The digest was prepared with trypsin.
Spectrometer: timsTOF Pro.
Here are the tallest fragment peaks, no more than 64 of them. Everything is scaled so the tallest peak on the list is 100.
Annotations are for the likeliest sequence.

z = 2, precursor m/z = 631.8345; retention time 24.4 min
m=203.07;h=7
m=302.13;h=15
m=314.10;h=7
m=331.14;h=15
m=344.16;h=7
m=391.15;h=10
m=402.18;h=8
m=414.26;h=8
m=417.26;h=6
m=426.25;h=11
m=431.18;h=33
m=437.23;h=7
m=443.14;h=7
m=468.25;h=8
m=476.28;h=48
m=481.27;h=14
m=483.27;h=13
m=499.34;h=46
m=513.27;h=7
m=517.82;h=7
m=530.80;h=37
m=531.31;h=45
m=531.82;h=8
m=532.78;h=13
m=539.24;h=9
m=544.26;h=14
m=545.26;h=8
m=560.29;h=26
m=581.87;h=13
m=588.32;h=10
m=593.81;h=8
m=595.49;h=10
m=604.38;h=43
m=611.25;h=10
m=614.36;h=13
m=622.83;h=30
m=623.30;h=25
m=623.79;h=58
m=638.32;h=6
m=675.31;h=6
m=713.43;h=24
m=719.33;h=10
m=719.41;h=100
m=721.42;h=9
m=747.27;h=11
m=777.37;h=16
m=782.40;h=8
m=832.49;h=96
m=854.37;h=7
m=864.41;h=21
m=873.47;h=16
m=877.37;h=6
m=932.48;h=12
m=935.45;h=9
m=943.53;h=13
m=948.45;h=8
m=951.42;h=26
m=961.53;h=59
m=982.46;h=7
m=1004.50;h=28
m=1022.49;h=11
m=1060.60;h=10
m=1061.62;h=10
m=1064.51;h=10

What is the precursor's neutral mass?
1261.654 Da. Working: subtract the proton mass 1.00728 from the m/z, then multiply by 2.

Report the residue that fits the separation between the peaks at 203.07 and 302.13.
With a residue mass of 99.07, valine (V) matches the gap of 99.06.

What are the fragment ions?
203.07 b2+, 302.13 b3+, 431.18 b4+, 476.28 y4+, 481.27 y8++, 530.80 y9++, 531.31 y9++ M+1, 544.26 b5+, 588.32 y10++, 604.38 y5+, 622.83 prec-H2O++, 719.41 y6+, 832.49 y7+, 943.53 y8-H2O+, 961.53 y8+, 1060.60 y9+

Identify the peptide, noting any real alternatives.
SDVELDKSTLR (prob. 0.99)

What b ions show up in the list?
b2, b3, b4 and b5.

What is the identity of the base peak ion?
m/z 719.41 represents y6+, namely the last 6 residues (DKSTLR), charge 1+.

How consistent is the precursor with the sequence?
Error +2.4 ppm vs. calculated m/z 631.8330.

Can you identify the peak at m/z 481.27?
m/z 481.27: y8++, the last 8 residues (ELDKSTLR), charge 2+.